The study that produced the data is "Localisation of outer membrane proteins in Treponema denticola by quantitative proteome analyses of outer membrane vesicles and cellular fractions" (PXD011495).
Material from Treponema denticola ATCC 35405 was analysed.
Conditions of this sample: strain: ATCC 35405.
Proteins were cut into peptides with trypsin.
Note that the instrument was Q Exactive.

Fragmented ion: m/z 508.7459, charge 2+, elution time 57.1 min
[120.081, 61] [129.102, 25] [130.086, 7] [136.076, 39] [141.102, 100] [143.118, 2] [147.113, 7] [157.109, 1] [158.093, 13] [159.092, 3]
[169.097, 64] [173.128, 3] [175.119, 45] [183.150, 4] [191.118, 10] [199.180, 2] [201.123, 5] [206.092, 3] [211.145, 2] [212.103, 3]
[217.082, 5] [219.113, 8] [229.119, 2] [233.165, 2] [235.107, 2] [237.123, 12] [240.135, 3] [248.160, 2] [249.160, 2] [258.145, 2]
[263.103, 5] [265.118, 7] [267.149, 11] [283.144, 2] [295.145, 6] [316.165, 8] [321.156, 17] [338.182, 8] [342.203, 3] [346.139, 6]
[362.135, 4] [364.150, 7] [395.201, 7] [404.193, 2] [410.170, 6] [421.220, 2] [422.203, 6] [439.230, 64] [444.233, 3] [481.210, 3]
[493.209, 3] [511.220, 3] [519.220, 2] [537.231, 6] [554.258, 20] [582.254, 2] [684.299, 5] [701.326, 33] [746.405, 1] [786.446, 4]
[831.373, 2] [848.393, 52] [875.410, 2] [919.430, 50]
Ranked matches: {"PAFFDTYR": 0.99}
Mods: none; Formula: C49H65N11O13; Calculated mass: 1015.4763 Da; Error: +0.9 ppm; Backbone bonds with an ion: 7 of 7; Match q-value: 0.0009; Protein match: Conserved domain protein (TDE_2369, Q73K53); Protein positions: 56-63; Species: Treponema denticola; Neutral mass: 1015.477 Da
Peaks accounted for:
mz,ion
120.08,immonium F
136.08,immonium Y
141.10,a2
157.11,y1-H2O
158.09,y1-NH3
169.10,b2
175.12,y1
191.12,internal AF-CO
217.08,internal DT
219.11,internal AF
235.11,internal FD-CO
237.12,internal TY-CO
263.10,internal FD
265.12,internal TY
267.15,internal FF-CO
295.15,internal FF
316.17,b3
321.16,y2-NH3
338.18,y2
346.14,internal FDT-H2O
364.15,internal FDT
410.17,internal FFD
421.22,y3-H2O
422.20,y3-NH3
439.23,y3
481.21,internal AFFD
511.22,internal FFDT
537.23,y4-NH3
554.26,y4
684.30,y5-NH3
701.33,y5
831.37,y6-NH3
848.39,y6
919.43,y7